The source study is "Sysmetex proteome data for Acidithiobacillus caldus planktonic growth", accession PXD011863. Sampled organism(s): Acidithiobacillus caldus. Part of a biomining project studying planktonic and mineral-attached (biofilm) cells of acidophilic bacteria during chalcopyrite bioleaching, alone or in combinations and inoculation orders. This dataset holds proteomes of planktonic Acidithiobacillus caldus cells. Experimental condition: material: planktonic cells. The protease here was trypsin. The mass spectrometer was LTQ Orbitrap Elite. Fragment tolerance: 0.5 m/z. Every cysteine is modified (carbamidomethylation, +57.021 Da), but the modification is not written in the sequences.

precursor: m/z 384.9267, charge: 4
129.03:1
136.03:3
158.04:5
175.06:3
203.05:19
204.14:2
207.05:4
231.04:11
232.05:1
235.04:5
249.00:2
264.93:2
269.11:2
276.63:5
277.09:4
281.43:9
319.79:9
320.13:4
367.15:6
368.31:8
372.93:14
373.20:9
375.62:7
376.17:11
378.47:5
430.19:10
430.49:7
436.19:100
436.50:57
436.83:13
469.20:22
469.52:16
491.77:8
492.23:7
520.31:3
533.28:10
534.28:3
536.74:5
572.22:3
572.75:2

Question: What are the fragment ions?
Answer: 136.03 immonium Y; 175.06 y1; 203.05 a2; 231.04 b2; 436.19 y11^3; 469.52 y12^3; 536.74 y9^2

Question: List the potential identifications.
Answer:
* MVYADDGDRHTTR - 98%